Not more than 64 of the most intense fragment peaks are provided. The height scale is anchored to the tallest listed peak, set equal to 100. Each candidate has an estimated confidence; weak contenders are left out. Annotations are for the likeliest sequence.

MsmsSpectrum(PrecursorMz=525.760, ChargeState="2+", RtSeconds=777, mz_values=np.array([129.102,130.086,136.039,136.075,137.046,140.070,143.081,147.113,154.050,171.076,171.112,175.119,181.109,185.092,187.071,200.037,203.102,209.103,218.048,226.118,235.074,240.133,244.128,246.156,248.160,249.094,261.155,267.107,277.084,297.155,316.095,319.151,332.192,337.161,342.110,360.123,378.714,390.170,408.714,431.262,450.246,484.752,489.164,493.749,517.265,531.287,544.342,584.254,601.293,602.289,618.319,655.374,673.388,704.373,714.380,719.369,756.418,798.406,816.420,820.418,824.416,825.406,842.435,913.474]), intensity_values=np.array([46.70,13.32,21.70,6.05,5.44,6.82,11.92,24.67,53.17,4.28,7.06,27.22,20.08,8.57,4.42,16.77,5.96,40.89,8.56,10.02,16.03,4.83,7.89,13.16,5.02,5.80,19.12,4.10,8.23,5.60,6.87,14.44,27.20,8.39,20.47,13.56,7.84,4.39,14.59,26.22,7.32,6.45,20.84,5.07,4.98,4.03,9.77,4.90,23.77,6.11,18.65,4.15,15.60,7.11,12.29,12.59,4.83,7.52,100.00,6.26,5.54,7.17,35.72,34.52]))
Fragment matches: 147.113 y1 +K, 261.155 y2 +N, 332.192 y3 +A, 431.262 y4 +V, 544.342 y5 +I, 673.388 y6 +E, 820.418 y7 +M[Oxidation], 129.102 y1-18, 130.086 y1-17, 244.128 y2-17, 655.374 y6-18, 756.418 y7-64, 360.123 b3-18, 489.164 b4-18, 203.102 a2, 390.170 int M[Oxidation]EI
Peptide: ETM[Oxidation]EIVANK
Probability: 99%
Other possibilities: none
Modifications: oxidation on M3
Chemical formula: C43H75N11O17S
Monoisotopic mass: 1049.5063 Da
Cleavages seen: 7 of 8
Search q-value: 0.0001
Measured neutral mass: 1049.505 Da
Probably co-isolated: HAQLPEEAR (2+), giving 175.119 y1, 209.103 b2, 246.156 y2, 337.161 b3, 450.246 b4, 601.293 y5, 714.380 y6, 842.435 y7, 913.474 y8

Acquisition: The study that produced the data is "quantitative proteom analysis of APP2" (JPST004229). Taxon: Arabidopsis thaliana. Proteolysis was carried out with trypsin. Setup: Orbitrap Exploris 480, HCD.